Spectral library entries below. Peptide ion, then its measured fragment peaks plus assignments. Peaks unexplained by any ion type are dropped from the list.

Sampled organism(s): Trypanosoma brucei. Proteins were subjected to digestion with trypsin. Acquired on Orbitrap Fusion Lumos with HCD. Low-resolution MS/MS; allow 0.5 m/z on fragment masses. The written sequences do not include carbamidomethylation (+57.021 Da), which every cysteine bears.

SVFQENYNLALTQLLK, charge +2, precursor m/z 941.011
1. 159.14, 660 a2
2. 187.15, 516 b2
3. 242.16, 162 y2-H2O
4. 260.22, 304 y2
5. 334.21, 185 b3
6. 373.29, 273 y3
7. 484.33, 229 y4-NH3
8. 501.38, 277 y4
9. 591.33, 148 b5
10. 602.49, 676 y5
11. 603.50, 235 y5 iso1
12. 688.44, 185 b6-NH3
13. 715.54, 469 y6
14. 716.51, 209 y6 iso1
15. 786.58, 999 y7
16. 787.53, 490 y7 iso1
17. 899.66, 308 y8
18. 996.62, 246 y9-NH3
19. 997.66, 200 y9-NH3 iso1
20. 1013.79, 545 y9
21. 1014.73, 235 y9 iso1
22. 1176.75, 332 y10
23. 1177.78, 284 y10 iso1
24. 1290.81, 427 y11
25. 1291.85, 258 y11 iso1
26. 1419.86, 325 y12
Estimated confidence: almost certain

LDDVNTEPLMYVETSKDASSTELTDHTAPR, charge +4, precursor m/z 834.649
1. 201.14, 140 a2
2. 211.15, 270 b2-H2O
3. 229.14, 267 b2
4. 272.18, 174 y2
5. 343.28, 196 y3
6. 344.18, 968 b3
7. 415.25, 265 a4
8. 443.27, 116 b4
9. 444.29, 205 y4
10. 581.39, 359 y5
11. 582.36, 114 y5 iso1
12. 696.42, 140 y6
13. 736.93, 138 y20+++
14. 780.65, 211 y21+++
15. 797.49, 269 y7
16. 798.46, 170 y7 iso1
17. 815.18, 162 y15++
18. 818.34, 113 y22+++
19. 850.67, 788 y23+++
20. 858.67, 163 y16++
21. 909.23, 221 y17++
22. 910.62, 241 y8
23. 973.78, 369 y18++
24. 1023.31, 482 y19++
25. 1039.61, 115 y9
26. 1104.85, 599 y20++
27. 1140.64, 144 y10
28. 1170.39, 482 y21++
29. 1226.88, 153 y22++
30. 1227.69, 227 y11
31. 1228.68, 105 y11 iso1
32. 1275.50, 999 y23++
33. 1314.72, 124 y12
34. 1315.72, 106 y12 iso1
35. 1385.79, 122 y13
36. 1386.79, 107 y13 iso1
37. 1500.79, 171 y14
Estimated confidence: almost certain